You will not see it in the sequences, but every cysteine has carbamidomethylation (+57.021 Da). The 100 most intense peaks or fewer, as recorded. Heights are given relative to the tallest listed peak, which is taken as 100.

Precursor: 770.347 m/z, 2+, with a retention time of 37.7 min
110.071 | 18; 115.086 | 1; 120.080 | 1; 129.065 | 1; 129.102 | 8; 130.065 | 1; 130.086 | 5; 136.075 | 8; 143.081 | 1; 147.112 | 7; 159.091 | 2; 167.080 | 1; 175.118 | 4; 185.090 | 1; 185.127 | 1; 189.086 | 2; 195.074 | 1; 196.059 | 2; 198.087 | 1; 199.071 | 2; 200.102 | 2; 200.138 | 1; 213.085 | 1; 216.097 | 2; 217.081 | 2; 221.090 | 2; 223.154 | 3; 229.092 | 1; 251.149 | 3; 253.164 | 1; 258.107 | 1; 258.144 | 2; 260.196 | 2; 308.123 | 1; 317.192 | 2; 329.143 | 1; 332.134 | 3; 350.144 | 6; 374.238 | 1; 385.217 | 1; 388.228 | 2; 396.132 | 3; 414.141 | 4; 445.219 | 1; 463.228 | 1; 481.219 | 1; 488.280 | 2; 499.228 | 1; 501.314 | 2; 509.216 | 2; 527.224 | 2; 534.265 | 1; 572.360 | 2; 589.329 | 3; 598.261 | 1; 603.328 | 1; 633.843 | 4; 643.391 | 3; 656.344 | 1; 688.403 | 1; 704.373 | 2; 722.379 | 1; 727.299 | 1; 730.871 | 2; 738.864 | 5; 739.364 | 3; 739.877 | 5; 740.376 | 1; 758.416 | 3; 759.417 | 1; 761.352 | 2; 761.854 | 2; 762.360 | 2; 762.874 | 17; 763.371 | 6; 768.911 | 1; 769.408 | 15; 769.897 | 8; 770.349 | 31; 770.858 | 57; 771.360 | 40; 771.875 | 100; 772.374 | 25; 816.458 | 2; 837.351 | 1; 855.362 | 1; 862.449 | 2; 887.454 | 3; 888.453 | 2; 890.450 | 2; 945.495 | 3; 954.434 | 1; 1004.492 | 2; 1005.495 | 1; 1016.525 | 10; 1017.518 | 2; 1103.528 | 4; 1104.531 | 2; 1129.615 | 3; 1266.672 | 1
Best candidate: YGSESEEDAALAAAR [very high]
Formula: C63H98N18O27; Calculated mass: 1538.6849 Da; Explained intensity: 14%; Bond coverage: 10 of 14; Protein: Protein polybromo-1 (PBRM1, Q86U86); Taxon: Homo sapiens; Order taken from the database: Y1-G2, S5-E6
Fragment ions: 136.075 = imm(Y); 175.118 = y_1; 221.090 = b_2; 308.123 = b_3; 317.192 = y_3; 388.228 = y_4; 501.314 = y_5; 643.391 = y_7; 758.416 = y_8; 759.417 = y_8 13C; 761.352 = precursor-H2O 2+; 761.854 = precursor-H2O 2+ 13C; 762.360 = precursor-H2O 2+ 13C2; 770.349 = precursor 2+; 887.454 = y_9; 888.453 = y_9 13C; 1103.528 = y_11; 1104.531 = y_11 13C

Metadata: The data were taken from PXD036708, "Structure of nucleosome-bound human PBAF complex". Taxonomy: Homo sapiens. PBAF (expressed in Expi293F cells) mixed 1:1 with acetylated nucleosome plus ADP-BeF3, cross-linked with DSS, acetone precipitated, reduced, alkylated, trypsin digested, C18 desalted; EASY-nLC, Q Exactive DDA, pLink2 analysis. Recorded for this sample: strain: Expi293F; material: purified recombinant PBAF complex bound to acetylated nucleosome; treatment: DSS cross-linking with ADP-BeF3. Digestion protease: trypsin. The measurements used Q Exactive as the mass spectrometer and HCD for fragmentation.